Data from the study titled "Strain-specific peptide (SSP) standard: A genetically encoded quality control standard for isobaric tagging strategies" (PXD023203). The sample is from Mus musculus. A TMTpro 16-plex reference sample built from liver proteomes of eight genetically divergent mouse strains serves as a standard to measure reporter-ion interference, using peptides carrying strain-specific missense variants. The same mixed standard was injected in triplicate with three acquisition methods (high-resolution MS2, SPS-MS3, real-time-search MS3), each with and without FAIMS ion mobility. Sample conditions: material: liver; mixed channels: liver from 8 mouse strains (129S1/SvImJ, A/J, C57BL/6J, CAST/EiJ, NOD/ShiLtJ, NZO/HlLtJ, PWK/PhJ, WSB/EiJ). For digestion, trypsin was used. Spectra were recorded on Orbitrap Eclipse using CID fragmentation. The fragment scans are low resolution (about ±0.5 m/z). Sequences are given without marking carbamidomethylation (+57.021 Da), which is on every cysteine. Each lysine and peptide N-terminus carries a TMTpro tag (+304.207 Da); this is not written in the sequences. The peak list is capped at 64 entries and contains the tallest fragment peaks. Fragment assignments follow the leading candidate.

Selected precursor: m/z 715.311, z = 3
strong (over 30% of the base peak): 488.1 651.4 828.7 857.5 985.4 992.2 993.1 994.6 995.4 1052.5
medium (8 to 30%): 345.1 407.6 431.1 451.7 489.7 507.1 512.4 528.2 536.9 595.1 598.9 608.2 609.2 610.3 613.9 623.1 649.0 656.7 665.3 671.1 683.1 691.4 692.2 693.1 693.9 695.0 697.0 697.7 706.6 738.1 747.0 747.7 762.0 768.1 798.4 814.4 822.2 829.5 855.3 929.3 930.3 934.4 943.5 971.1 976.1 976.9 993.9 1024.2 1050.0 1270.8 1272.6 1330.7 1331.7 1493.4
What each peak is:
431.1  y3
488.1  y4
651.4  y5
814.4  y6
929.3  y7
822.2  b4
1052.5  b6
608.2  b7^2
1330.7  b8
747.7  b9^2
828.7  b10^2
857.5  b11^2
985.4  b13^2
665.3  a3
930.3  y7 M+1
1331.7  b8 M+1
Top hit: QEMEDDYDYYGQQR
Estimated probability: 99%
Bond coverage: 8 of 13 | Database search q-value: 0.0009 | Source protein: Zinc finger and BTB domain-containing protein 20 (Zbtb20, Q8K0L9) | Location: 331-344 | Taxon: Mus musculus | Order not fixed by the main ion series: Q1-E4